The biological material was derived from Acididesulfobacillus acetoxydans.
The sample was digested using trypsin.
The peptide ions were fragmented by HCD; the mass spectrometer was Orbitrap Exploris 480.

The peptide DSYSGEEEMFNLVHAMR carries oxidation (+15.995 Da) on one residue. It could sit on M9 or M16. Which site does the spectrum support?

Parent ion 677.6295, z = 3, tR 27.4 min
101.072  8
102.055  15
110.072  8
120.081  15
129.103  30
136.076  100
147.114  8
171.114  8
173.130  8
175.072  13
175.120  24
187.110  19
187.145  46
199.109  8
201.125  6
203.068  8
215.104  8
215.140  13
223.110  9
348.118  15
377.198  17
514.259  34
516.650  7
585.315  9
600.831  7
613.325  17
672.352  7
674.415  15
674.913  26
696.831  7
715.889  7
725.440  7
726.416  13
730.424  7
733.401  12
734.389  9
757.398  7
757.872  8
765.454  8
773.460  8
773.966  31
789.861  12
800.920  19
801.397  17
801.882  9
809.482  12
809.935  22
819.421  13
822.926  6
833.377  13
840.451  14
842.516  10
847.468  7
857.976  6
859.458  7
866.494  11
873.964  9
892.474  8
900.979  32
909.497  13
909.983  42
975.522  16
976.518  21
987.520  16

The observation of y3 at 377.198, y4 at 514.259 and y5 at 613.325 is consistent with M9 and inconsistent with M16. The modification lies on M9, hence DSYSGEEEM[Oxidation]FNLVHAMR.

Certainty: almost certain, 99%
Interpreted peaks: {"102.055": "imm. E", "110.072": "imm. H", "120.081": "imm. F", "136.076": "imm. Y", "175.072": "a2", "175.120": "y1", "203.068": "b2", "348.118": "b3-H2O", "377.198": "y3", "514.259": "y4", "613.325": "y5", "696.831": "y11(2+)", "726.416": "y6", "789.861": "y13(2+)", "833.377": "y14(2+)", "840.451": "y7", "987.520": "y8"}